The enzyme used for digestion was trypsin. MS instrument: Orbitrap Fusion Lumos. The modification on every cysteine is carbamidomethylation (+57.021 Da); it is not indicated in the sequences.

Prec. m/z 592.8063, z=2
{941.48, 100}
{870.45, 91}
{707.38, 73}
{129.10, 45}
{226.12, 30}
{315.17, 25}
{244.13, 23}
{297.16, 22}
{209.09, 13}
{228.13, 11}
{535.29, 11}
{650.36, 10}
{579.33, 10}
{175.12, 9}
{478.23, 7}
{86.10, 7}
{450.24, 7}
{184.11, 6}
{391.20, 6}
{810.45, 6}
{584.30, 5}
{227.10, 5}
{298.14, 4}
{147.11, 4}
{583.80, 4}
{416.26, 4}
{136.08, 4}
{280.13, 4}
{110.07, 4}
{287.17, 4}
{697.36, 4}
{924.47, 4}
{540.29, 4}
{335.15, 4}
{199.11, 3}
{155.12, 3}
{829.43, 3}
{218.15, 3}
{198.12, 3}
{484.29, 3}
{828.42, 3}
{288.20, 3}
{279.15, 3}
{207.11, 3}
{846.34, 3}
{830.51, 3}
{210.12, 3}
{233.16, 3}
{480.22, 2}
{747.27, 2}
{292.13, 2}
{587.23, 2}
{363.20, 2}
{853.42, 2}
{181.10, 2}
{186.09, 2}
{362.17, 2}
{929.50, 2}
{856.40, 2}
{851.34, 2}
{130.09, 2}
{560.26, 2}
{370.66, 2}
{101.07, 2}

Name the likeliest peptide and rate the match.
1. N(deam)KAYGAYQLR (very high, 99%)

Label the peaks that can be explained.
[(941.48, "y8"), (870.45, "y7"), (707.38, "y6"), (226.12, "b2-H2O"), (315.17, "b3"), (244.13, "b2"), (297.16, "b3-H2O"), (535.29, "y9++"), (650.36, "y5"), (579.33, "y4"), (175.12, "y1"), (478.23, "b4"), (86.10, "imm L/I"), (450.24, "a4"), (584.30, "p-H2O++ isotope"), (227.10, "b2-NH3"), (298.14, "b3-NH3"), (583.80, "p-H2O++"), (416.26, "y3"), (136.08, "imm Y"), (287.17, "a3"), (288.20, "y2"), (292.13, "YQ internal"), (363.20, "KAY internal"), (853.42, "y7-NH3"), (101.07, "imm Q")]